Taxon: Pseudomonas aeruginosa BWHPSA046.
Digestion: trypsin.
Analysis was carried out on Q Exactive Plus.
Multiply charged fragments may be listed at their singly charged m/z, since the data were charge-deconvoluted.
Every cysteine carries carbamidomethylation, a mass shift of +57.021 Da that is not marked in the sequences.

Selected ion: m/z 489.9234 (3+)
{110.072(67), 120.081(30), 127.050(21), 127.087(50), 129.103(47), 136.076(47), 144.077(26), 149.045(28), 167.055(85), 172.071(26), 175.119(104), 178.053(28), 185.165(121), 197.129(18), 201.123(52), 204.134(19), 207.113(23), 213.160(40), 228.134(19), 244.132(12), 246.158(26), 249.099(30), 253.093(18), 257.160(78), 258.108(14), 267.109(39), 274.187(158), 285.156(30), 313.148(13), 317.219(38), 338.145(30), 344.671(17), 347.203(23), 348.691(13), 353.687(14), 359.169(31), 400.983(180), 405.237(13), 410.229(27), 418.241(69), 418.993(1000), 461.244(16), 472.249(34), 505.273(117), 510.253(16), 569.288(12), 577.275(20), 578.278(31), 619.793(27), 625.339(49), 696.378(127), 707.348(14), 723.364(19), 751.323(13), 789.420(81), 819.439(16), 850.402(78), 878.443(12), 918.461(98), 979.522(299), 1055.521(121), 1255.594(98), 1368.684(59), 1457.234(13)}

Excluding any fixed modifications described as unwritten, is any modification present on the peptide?
Modifications to report: none.

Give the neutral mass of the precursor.
Applying (m/z − 1.00728) × 3 yields 1466.748 Da.

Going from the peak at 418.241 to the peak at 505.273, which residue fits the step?
Gap of 87.032 observed, consistent with residue mass 87.032 for serine (S).

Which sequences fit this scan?
VLAEHEGNISATAR
Probability: 99%
Alternative assignments: n/a

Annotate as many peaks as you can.
175.119 [y1] | 246.158 [y2] | 347.203 [y3] | 418.241 [y4] | 505.273 [y5] | 789.420 [y8] | 918.461 [y9] | 1055.521 [y10] | 1255.594 [y12] | 1368.684 [y13] | 213.160 [b2] | 850.402 [b8] | 244.132 [y5-H2O^2] | 619.793 [y12-NH3^2] | 185.165 [a2] | 285.156 [int(GNI)] | 338.145 [int(AEH)] | 110.072 [imm H]